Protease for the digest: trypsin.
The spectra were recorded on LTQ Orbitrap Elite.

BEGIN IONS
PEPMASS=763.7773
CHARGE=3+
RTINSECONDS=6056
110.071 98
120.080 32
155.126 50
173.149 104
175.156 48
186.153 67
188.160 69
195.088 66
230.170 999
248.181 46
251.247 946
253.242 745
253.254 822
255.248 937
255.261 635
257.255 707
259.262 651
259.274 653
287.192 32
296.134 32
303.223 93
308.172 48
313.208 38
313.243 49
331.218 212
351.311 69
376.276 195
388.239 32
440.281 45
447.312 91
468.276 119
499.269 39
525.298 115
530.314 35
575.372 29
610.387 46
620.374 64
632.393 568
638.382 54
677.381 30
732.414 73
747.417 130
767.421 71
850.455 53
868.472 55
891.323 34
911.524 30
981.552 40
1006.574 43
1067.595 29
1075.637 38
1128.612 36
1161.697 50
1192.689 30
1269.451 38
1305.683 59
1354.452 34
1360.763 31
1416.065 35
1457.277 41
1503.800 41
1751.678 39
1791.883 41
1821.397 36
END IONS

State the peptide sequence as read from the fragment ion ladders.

Precursor record: m/z 763.7773 | charge 3+ | neutral mass 2288.310 Da.

From the C-terminus, the y series, with water plus one proton (19.018) as its origin:
y1 376.276: +357.258 = K(+229.16)
y2 447.312: +71.036 = A
y3 575.372: +128.060 = Q
y4 632.393: +57.021 = G
y5 747.417: +115.024 = maybe D
y7 1161.697: +414.280 = a gap that could be G + K(+229.16)
From the last y ion to the whole peptide (MH+): 1127.62 = a gap, not read here

Series: b; read from: N-terminus; start: a proton (1.007):
b1 331.218: +330.211 = T with the terminal +229.16
b2 468.276: +137.058 = H
b3 525.298: +57.022 = G
b4 638.382: +113.084 = L/I
b5 767.421: +129.039 = E
b6 868.472: +101.051 = T
b7 981.552: +113.080 = L/I

Given the precursor mass, the b ion at 981.552 and the y ion at 1161.697 break bonds that are 147.08 apart: F

Sequence with mass gaps: (tmt)-THGLETLF{414.280}{115.024}GQAK(tmt). L stands for leucine or isoleucine, which have the same mass.

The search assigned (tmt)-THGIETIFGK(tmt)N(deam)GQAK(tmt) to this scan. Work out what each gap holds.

414.280 Da is GK(tmt), whose residues add up to 414.279.
115.024 Da is N(deam), whose residues add up to 115.027.
Total: 2288.310 Da calculated, 2288.310 Da from the precursor.

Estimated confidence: secure, 99%
Assigned peaks:
- cleaved tag, 230.170
- y_4, 632.393
- b_1, 331.218
- y_1, 376.276
- y_5, 747.417
- b_2, 468.276
- b_3, 525.298
- H immonium, 110.071
- a_1, 303.223
- y_2, 447.312
- b_5, 767.421
- b_4-H2O, 620.374
- b_6, 868.472
- b_4, 638.382
- b_6-H2O, 850.455
- y_7, 1161.697
- HGI internal, 308.172
- a_4, 610.387
- a_2, 440.281
- b_7, 981.552
- GK(tmt)N(deam) internal, 530.314
- F immonium, 120.080
- FGK(tmt)N(deam) internal, 677.381
- y_13^2, 911.524
- y_3, 575.372